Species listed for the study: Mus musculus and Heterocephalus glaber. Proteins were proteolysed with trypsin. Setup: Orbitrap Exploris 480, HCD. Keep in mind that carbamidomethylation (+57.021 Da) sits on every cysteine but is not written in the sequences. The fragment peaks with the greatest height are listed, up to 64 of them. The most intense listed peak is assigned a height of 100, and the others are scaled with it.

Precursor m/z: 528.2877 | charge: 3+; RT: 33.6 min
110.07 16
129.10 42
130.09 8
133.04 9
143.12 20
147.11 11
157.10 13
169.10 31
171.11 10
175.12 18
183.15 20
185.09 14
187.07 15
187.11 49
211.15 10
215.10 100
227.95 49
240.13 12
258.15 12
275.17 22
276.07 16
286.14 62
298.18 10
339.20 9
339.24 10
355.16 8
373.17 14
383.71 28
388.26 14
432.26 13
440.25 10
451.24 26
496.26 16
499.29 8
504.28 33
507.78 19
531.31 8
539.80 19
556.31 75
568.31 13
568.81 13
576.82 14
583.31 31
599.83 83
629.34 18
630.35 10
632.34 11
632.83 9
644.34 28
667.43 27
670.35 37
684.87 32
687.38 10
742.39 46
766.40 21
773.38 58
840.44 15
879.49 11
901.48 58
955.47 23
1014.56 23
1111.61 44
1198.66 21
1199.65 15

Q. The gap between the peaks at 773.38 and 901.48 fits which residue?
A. With a residue mass of 128.09, lysine (K) matches the gap of 128.10.

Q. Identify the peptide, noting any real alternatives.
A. VDAVSPLKEDPGSLR - 99%

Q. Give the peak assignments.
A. 143.12 AV-CO internal | 157.10 SP-CO internal | 171.11 AV internal | 175.12 y1+ | 183.15 PL-CO internal | 185.09 SP internal | 187.07 DA internal | 187.11 a2+ | 211.15 PL internal | 215.10 b2+ | 258.15 a3+ | 286.14 b3+ | 298.18 SPL internal | 339.24 PLK internal | 355.16 KED-H2O internal | 373.17 KED internal | 432.26 y4+ | 451.24 y8++ | 507.78 y9++ | 556.31 y10++ | 583.31 PLKED internal | 599.83 y11++ | 644.34 y6+ | 684.87 y13++ | 742.39 y14++ | 773.38 y7+ | 901.48 y8+ | 1014.56 y9+ | 1111.61 y10+

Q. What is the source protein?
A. G protein-regulated inducer of neurite outgrowth 1 isoform X1 (Gprin1, A0AAX6NT99, Heterocephalus glaber), residues 221 to 235.

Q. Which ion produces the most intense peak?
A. m/z 215.10 is labelled b2+, which refers to the first 2 residues (VD), charge 1+.

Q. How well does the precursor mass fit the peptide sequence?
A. The calculated m/z is 528.2860, so the error is +3.2 ppm.

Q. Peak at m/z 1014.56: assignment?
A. m/z 1014.56: y9+, the last 9 residues (LKEDPGSLR), charge 1+.